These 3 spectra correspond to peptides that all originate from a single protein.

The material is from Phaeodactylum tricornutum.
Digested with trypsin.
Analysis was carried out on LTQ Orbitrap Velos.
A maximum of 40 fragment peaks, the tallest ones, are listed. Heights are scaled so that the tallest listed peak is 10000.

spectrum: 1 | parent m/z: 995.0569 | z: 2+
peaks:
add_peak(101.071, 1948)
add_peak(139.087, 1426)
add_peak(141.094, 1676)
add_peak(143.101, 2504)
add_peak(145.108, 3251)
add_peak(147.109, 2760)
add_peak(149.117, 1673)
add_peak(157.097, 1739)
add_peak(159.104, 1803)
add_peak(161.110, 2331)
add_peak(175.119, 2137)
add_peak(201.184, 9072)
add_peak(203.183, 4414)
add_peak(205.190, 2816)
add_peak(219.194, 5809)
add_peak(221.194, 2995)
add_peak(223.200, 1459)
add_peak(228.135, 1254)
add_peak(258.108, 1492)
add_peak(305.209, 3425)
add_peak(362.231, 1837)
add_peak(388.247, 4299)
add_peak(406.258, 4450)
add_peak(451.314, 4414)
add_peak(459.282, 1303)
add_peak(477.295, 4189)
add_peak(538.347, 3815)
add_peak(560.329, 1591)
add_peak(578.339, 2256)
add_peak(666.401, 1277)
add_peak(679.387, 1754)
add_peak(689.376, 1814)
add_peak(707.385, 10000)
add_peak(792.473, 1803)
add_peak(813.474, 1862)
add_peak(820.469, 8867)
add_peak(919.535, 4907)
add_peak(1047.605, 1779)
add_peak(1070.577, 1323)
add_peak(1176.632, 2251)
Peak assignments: {"707.385": "b4", "820.469": "b5", "919.535": "b6", "406.258": "b1", "451.314": "y1", "477.295": "b2", "538.347": "y2", "305.209": "whole tag", "578.339": "b3", "1176.632": "b8", "101.071": "imm(Q)", "813.474": "y4", "689.376": "b4-H2O", "792.473": "a5", "1047.605": "b7", "679.387": "a4", "560.329": "b3-H2O", "258.108": "QE internal", "1070.577": "y6", "459.282": "b2-H2O", "666.401": "y3", "228.135": "VQ internal"}
Best match: (itraq8)-TATELVQEFQSK(itraq8) [confident]

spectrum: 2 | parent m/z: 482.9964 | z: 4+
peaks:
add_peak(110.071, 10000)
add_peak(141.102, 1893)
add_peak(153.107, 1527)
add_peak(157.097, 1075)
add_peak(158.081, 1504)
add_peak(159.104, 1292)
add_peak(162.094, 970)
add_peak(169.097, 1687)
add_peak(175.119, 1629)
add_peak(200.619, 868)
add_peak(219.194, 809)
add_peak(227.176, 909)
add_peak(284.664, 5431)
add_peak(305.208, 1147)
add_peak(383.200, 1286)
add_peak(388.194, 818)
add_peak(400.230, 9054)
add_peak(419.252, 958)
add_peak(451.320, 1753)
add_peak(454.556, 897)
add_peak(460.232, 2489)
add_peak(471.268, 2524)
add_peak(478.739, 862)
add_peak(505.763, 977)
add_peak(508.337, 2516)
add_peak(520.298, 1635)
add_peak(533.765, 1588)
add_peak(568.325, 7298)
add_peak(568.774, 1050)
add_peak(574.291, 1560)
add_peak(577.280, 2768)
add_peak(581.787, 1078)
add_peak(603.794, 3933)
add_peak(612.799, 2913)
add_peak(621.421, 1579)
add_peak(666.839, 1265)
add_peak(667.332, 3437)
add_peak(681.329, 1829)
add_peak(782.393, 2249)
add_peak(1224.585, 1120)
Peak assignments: {"110.071": "imm(H)", "400.230": "y3", "568.325": "y5", "284.664": "y5++", "603.794": "b8-H2O++", "612.799": "b8++", "577.280": "b7++", "471.268": "y4", "460.232": "b5++", "782.393": "b4", "141.102": "PA-CO internal", "681.329": "b9++", "169.097": "PA internal", "520.298": "b2", "175.119": "y1", "533.765": "b6++", "574.291": "y10++", "383.200": "y10+++", "1224.585": "b8", "568.774": "b7-NH3++", "505.763": "y9++", "454.556": "b9+++", "200.619": "y3++", "478.739": "precursor-NH3++++"}
Best match: (itraq8)-TNFDHFSAHPAPQR [confident]

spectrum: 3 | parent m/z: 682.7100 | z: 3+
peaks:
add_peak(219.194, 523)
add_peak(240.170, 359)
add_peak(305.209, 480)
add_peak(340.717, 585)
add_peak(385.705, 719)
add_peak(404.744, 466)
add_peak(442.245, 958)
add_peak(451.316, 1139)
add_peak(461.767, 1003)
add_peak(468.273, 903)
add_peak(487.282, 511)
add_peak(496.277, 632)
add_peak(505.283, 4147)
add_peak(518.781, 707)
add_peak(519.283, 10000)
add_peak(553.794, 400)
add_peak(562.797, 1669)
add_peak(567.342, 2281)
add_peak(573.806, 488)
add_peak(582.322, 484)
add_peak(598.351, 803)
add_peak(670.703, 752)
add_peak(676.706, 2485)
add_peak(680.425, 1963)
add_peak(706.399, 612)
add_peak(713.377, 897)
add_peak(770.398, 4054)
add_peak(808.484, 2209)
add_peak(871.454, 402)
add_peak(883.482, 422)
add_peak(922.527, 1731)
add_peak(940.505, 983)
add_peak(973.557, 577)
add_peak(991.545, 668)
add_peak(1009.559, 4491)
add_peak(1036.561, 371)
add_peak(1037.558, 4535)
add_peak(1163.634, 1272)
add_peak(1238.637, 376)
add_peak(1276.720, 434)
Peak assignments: {"519.283": "y7++", "1037.558": "y7", "1009.559": "b6", "770.398": "y4", "676.706": "precursor-H2O+++", "567.342": "b2", "808.484": "b4", "680.425": "b3", "922.527": "b5", "562.797": "y8++", "1163.634": "b8", "451.316": "y1", "940.505": "y6", "442.245": "y5++", "468.273": "b1", "713.377": "y3", "598.351": "y2", "385.705": "y4++", "991.545": "b6-H2O", "706.399": "y4-CH4SO", "973.557": "y7-CH4SO", "487.282": "y7-CH4SO++", "305.209": "whole tag", "1276.720": "b9", "883.482": "y5", "553.794": "y8-H2O++", "1238.637": "y9"}
Best match: (itraq8)-YVLQNSPGLGDM(ox)K(itraq8) [confident]

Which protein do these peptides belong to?
Uncharacterized protein (PHATRDRAFT_19901, B7FXQ3).

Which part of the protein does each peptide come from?
TNFDHFSAHPAPQR (270-283), TATELVQEFQSK (384-395), YVLQNSPGLGDMK (539-551).

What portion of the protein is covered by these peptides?
Of 900 residues, they cover 39 (4%).